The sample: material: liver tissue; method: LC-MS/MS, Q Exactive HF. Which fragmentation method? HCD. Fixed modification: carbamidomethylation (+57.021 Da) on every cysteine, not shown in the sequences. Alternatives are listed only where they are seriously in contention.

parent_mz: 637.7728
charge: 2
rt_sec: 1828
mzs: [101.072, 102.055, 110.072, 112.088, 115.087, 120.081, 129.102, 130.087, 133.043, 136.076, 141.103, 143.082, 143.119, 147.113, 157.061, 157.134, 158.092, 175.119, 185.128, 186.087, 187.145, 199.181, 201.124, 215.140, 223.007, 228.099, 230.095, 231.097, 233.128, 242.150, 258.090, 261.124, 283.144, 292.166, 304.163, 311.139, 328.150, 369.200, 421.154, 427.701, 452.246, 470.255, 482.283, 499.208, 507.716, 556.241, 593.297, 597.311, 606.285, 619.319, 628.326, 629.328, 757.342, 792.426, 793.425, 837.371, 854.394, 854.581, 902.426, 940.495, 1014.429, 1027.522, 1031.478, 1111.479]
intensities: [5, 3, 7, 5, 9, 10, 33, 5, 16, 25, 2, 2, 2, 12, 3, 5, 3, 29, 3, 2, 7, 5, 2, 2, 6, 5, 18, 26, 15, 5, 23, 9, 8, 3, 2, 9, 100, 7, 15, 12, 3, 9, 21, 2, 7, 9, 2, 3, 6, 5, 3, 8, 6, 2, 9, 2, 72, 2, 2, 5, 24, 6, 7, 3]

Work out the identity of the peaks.
175.119 y1 +R; 369.200 y3 +GH; 482.283 y4 +I; 597.311 y5 +D; 757.342 y6 +C; 854.394 y7 +P; 427.701 y7^2; 1014.429 y8 +C; 507.716 y8^2; 1111.479 y9 +P; 556.241 y9^2; 261.124 b2 +YP; 421.154 b3 +C; 158.092 y1-NH3; 837.371 y7-NH3; 499.208 y8-NH3^2; 233.128 a2; 110.072 imm. H; 112.088 imm. R-NH3; 133.043 imm. C(cam); 136.076 imm. Y

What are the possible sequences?
YPCPCDIGHR
Estimated confidence: 99%